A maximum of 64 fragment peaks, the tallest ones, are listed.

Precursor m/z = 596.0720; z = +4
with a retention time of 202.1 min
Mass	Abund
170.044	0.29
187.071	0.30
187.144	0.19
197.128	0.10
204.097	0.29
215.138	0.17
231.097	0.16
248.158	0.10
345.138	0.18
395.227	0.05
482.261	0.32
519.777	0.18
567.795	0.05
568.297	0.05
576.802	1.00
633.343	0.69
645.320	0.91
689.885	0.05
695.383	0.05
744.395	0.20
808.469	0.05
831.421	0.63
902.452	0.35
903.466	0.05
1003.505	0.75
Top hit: KHQSLTLTENLLTASVYSFTK (99%)
Modifications: none; Mass error: -2.1 ppm; Bond coverage: 13 of 20; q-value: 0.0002; Neutral mass: 2380.259 Da
Ion assignments: y2 248.158; y3 395.227; y4 482.261; y5 645.320; y6 744.395; y7 831.421; y8 902.452; y9 1003.505; b6 695.383; b7 808.469; b9++ 519.777; b10++ 576.802; b11++ 633.343; b12++ 689.885; b10-H2O++ 567.795; b10-NH3++ 568.297; internal-LT-CO 187.144; internal-LT-H2O 197.128; internal-LT 215.138; internal-TE 231.097; internal-TEN 345.138

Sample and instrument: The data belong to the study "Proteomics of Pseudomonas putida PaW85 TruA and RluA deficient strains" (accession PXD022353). Organism of origin: Pseudomonas putida KT2440. Sample conditions: strain: PaW85 (KT2440 isogenic); material: whole cells; genotype: rluA deletion; medium: M9 glucose + casamino acids; time: mid-log phase. Protease: trypsin. The mass spectrometer was LTQ Orbitrap XL.